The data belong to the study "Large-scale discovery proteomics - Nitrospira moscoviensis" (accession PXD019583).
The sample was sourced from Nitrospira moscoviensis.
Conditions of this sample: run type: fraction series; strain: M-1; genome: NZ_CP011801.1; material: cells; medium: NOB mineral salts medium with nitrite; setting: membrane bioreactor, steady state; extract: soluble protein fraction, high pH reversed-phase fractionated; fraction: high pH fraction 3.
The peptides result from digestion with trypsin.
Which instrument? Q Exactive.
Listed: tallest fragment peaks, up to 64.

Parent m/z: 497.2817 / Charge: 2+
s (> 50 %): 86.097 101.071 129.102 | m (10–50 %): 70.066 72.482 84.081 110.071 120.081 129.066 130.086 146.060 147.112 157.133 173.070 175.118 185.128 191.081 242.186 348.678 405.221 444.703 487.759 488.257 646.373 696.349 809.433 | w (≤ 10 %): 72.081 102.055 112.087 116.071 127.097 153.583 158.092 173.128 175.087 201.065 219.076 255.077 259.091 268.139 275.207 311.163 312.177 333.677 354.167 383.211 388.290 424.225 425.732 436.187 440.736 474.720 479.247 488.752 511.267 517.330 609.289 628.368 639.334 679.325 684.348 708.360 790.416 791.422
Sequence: LALGQQAHR - 99%
PTMs: none; Theoretical neutral mass: 992.5516 Da; Precursor mass error: -2.7 ppm; Bonds covered: 8 of 8; Protein's organism: Nitrospira moscoviensis; Precursor neutral mass: 992.549 Da
Annotated peaks: 86.10: imm L/I | 101.07: imm Q | 110.07: imm H | 112.09: imm R-NH3 | 157.13: a2 | 158.09: y1-NH3 | 175.12: y1 | 185.13: b2 | 312.18: y2 | 348.68: y6(2+) | 383.21: y3 | 405.22: y7(2+) | 440.74: y8(2+) | 511.27: y4 | 639.33: y5 | 679.33: y6-NH3 | 696.35: y6 | 809.43: y7